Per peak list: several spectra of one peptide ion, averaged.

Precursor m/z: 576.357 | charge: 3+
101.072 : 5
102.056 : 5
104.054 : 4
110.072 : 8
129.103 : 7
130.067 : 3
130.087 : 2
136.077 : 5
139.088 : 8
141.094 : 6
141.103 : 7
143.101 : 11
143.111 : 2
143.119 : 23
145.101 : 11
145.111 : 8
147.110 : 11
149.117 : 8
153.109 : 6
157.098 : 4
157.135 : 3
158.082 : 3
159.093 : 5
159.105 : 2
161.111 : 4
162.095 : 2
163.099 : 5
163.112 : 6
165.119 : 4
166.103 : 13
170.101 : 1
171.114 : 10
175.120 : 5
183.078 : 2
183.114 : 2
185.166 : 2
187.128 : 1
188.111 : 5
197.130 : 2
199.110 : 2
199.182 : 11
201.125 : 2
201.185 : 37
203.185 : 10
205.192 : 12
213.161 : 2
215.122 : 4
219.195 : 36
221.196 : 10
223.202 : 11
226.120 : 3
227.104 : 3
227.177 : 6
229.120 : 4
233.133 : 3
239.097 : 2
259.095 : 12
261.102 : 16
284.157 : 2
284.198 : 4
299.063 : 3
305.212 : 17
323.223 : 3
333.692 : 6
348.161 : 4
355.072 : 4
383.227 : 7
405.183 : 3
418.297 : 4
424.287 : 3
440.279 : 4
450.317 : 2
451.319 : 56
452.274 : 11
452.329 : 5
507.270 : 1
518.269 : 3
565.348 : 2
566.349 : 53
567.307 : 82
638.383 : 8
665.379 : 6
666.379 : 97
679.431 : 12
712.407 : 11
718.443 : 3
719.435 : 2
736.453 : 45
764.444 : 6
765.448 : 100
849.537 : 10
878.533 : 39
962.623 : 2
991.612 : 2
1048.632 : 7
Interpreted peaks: 451.319 (y1 +K(itraq8)) | 566.349 (y2 +D) | 679.431 (y3 +I) | 736.453 (y4 +G) | 849.537 (y5 +L) | 962.623 (y6 +L) | 567.307 (b2 +(itraq8)-FD) | 666.379 (b3 +V) | 765.448 (b4 +V) | 878.533 (b5 +L) | 991.612 (b6 +L) | 1048.632 (b7 +G) | 718.443 (y4-H2O) | 719.435 (y4-NH3) | 424.287 (a1) | 143.119 (int LG-CO) | 171.114 (int LG) | 185.166 (int VL-CO) | 199.182 (int LL-CO) | 201.125 (int ID-CO) | 213.161 (int VL) | 227.177 (int LL) | 229.120 (int ID) | 284.198 (int LLG) | 305.212 (intact tag) | 452.329 (y1 iso1)
Possible peptides: {"(itraq8)-FDVVLLGIDK(itraq8)": "99%"}
Modifications: an iTRAQ 8-plex tag on the N-terminus and an iTRAQ 8-plex tag on K10 | Elemental formula: C67[13C]14H135N17[15N]2O21 | Calculated monoisotopic mass: 1726.0490 Da | Organism: Escherichia coli

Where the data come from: Sample origin: Escherichia coli. Ions fragmented via HCD.